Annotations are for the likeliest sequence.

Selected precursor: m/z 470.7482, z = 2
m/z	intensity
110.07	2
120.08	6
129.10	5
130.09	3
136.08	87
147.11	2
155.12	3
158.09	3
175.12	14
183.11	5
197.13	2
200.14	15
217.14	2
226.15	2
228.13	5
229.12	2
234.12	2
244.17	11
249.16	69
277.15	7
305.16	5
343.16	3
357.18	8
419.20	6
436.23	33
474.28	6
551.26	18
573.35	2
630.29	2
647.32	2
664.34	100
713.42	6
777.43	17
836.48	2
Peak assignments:
m/z 175.12: y1 +R
m/z 436.23: y3 +NF
m/z 551.26: y4 +D
m/z 664.34: y5 +L
m/z 777.43: y6 +I
m/z 277.15: b2 +YI
m/z 158.09: y1-NH3
m/z 305.16: y2-NH3
m/z 419.20: y3-NH3
m/z 647.32: y5-NH3
m/z 249.16: a2
m/z 229.12: int. LD
m/z 343.16: int. LDN
m/z 120.08: imm(F)
m/z 136.08: imm(Y)
Call: YILDNFR - 99%
Mods: none
Mass error: +0.5 ppm
Intensity explained: 82%
Bonds covered: 5 of 6
Source protein: glutamate synthase (NADPH) (NAMH_1569, B9L6G9)
Neutral mass: 939.482 Da
Order taken from the database: N5-F6

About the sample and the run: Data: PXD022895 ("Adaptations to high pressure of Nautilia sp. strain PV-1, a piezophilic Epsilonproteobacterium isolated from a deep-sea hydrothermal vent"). Taxonomy: Nautilia sp. PV-1. Sample details: strain: PV-1; material: cells; genome: NZ_CP026530. Protease used: trypsin. Data were collected on Q Exactive HF.